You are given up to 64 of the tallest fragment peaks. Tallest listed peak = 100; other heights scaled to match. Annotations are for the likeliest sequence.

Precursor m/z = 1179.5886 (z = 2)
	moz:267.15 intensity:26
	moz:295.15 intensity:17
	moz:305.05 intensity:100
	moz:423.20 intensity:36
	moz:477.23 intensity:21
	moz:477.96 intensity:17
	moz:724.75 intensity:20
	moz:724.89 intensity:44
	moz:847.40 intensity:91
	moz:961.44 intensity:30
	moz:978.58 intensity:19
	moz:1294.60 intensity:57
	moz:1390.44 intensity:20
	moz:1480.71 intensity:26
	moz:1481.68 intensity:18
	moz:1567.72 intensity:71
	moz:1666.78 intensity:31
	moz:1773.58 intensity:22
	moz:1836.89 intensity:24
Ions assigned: 267.15 a2, 295.15 b2, 423.20 b3, 477.23 y5, 847.40 y8, 961.44 y9, 1294.60 y12, 1480.71 y13, 1567.72 y14, 1666.78 y15, 1836.89 y17
Best match: FFQVGLVSWGLYNPC[+57.0215]LGSADK
Confidence in the match: confident
Modifications: carbamidomethylation on C15; Molecular formula: C110H160N26O30S; Calculated monoisotopic mass: 2357.1514 Da; Share of listed intensity explained: 62%; Measured neutral mass: 2357.163 Da; Stretches of unproven order: G5-L6, G10-Y12, P14-L16, G17-K21

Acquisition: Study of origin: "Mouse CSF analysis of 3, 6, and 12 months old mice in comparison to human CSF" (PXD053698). The study covers Homo sapiens and Mus musculus. The study develops an improved cisterna magna sampling method that yields larger volumes of blood-free cerebrospinal fluid from individual mice. Mouse CSF from wild-type mice at 3, 6 and 12 months, including repeated sampling of the same mice, was profiled by label-free proteomics and compared with human CSF from subjects without neurological disease. Experimental condition: clinical group: no history of neurological disease; material: cerebrospinal fluid. The protease used was trypsin. Instrument: Q Exactive (fragmentation by HCD).